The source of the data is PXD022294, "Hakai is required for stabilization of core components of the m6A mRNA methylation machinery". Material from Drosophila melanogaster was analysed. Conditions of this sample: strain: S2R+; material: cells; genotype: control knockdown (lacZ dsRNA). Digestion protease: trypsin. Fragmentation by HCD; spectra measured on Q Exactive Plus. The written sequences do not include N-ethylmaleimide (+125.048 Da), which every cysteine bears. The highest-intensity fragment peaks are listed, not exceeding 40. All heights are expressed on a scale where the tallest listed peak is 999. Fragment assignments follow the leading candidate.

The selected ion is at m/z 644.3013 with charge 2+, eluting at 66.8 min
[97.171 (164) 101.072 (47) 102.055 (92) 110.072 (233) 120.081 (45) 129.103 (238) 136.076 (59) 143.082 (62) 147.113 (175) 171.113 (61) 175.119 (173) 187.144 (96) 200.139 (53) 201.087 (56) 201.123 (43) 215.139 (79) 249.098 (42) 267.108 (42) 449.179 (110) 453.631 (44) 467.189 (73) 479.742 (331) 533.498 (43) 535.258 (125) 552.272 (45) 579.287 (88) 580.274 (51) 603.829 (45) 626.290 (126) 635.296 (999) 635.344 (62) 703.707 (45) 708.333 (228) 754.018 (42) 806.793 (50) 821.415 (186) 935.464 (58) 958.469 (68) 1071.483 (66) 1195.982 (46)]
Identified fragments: 175.12 is y1 +R, 579.29 is y4 +EQF, 708.33 is y5 +E, 821.42 is y6 +L, 958.47 is y7 +H, 479.74 is y7++, 201.09 is b2 +EA, 467.19 is b4 +EH, 580.27 is b5 +L, 535.26 is y8-H2O++, 449.18 is b4-H2O, 102.06 is a1, 635.30 is prec-H2O++, 249.10 is int(EH-H2O), 267.11 is int(EH), 101.07 is imm. Q, 110.07 is imm. H, 120.08 is imm. F
Peptide candidates:
1. EAEHLEEQFR [99%]
Formula: C55H82N16O20; Calculated mass: 1286.5891 Da; Mass error: -0.8 ppm; Cleavages seen: 6 of 9; Protein match: Serine/threonine-protein kinase Wnk (Wnk, M9PGC5); Protein positions: 320-329; Organism: Drosophila melanogaster; Observed mass: 1286.588 Da